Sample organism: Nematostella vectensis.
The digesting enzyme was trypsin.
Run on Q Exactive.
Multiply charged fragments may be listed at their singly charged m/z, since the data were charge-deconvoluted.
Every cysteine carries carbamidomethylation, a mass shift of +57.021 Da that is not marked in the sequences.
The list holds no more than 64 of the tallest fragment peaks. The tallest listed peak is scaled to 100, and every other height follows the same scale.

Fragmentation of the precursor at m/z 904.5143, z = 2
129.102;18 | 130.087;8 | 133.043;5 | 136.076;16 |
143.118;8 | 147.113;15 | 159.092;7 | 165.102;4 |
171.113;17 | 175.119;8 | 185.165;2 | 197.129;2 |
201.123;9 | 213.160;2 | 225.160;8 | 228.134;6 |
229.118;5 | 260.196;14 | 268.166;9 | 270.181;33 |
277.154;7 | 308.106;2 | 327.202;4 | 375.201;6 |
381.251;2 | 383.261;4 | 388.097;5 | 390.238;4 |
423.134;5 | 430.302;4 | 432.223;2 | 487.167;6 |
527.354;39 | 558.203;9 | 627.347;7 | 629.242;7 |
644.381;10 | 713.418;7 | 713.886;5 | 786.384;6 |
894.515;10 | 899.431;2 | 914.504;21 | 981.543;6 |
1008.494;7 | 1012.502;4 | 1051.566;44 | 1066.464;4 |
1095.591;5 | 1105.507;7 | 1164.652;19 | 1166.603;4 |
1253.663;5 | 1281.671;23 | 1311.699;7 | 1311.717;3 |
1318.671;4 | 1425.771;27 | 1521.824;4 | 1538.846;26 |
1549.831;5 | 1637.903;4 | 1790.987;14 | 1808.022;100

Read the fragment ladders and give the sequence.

Precursor m/z 904.5143, charge 2+, neutral mass 1807.014 Da.

The y ions, taken from the C-terminus, build up from water plus a proton (19.018):
y1 147.113: +128.095 = K
y2 260.196: +113.083 = L/I
y4 430.302: +170.106 = a gap consistent with A + V, or G + L/I
y5 527.354: +97.052 = P
y? 914.504: +387.150 = a gap, not read here
y? 1051.566: +137.062 = H
y? 1164.652: +113.086 = L/I
y? 1311.717: +147.065 = F
y? 1425.771: +114.054 = N
y? 1538.846: +113.075 = L/I
y? 1637.903: +99.057 = V
From the final y ion to the whole peptide (MH+): 170.12 = a gap consistent with A + V, or G + L/I

b-ion series, N-terminus onward, starting at 1.007 (a proton):
b2 171.113: +170.106 = a gap consistent with A + V, or G + L/I
b3 270.181: +99.068 = V
b4 383.261: +113.080 = L/I
b6 644.381: +261.120 = a gap consistent with F + N
b8 894.515: +250.134 = a gap consistent with H + L/I
b9 981.543: +87.028 = S
b10 1095.591: +114.048 = N
b11 1281.671: +186.080 = W

Result: (170.106 Da)VLNFLHSNWP(170.106 Da)LK, incomplete where a mass is shown. L stands for leucine or isoleucine, which have the same mass.

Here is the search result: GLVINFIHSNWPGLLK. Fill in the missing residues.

GL accounts for the 170.106 gap (calc. 170.106).
GL accounts for the 170.106 gap (calc. 170.106).
The whole peptide comes to 1807.014 Da, against 1807.014 measured.

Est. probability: 0.99
Interpreted peaks:
1808.022 parent
1051.566 y9
527.354 y5
270.181 b3
1425.771 y12
1538.846 y13
1281.671 b11
914.504 y8
1164.652 y10
129.102 y1-H2O
171.113 b2
147.113 y1
260.196 y2
894.515 b8
644.381 b6
268.166 int(PGL)
143.118 a2
130.087 y1-NH3
159.092 imm. W
627.347 b6-NH3
228.134 int(IN)
981.543 b9
375.201 int(INF)
1095.591 b10
430.302 y4
327.202 int(VIN)
1637.903 y14
1521.824 y13-NH3
383.261 b4
1311.717 y11
185.165 int(LV-CO)
213.160 int(LV)
381.251 int(PGLL)